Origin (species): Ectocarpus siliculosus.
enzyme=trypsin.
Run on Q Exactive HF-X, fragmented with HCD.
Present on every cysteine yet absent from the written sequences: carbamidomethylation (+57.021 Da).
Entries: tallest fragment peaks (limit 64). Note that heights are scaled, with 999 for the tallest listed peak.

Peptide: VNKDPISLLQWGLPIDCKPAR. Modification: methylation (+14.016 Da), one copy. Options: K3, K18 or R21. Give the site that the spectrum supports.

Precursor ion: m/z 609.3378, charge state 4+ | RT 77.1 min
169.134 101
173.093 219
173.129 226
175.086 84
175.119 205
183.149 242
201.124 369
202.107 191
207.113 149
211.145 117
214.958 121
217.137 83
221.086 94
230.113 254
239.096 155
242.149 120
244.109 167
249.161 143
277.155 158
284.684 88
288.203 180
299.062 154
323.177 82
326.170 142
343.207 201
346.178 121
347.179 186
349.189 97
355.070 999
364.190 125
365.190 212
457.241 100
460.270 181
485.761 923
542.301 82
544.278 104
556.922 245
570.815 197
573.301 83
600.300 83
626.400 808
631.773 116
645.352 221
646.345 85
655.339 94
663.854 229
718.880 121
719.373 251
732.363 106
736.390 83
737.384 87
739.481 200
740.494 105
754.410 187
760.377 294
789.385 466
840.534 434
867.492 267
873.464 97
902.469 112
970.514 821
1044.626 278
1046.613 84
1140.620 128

A fit to y1 at 175.119 and y3 at 343.207 is obtained with K18 and not with R21. Ion evidence (y8^2 at 485.761, y6 at 760.377 and y8 at 970.514) fits K18, not K3. VNKDPISLLQWGLPIDCK[Methyl]PAR, with K18 as the site.

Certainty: fairly high
Assigned peaks: y1 (175.119), y3 (343.207), y5 (645.352), y5^2 (323.177), y6 (760.377), y7 (873.464), y8 (970.514), y8^2 (485.761), y9^2 (542.301), y10 (1140.620), y10^2 (570.815), y11^2 (663.854), b4 (457.241), b7 (754.410), b8 (867.492), y11-NH3^2 (655.339), y12-H2O^2 (718.880), y12-NH3^2 (719.373), b7-NH3 (737.384), int(DPI) (326.170)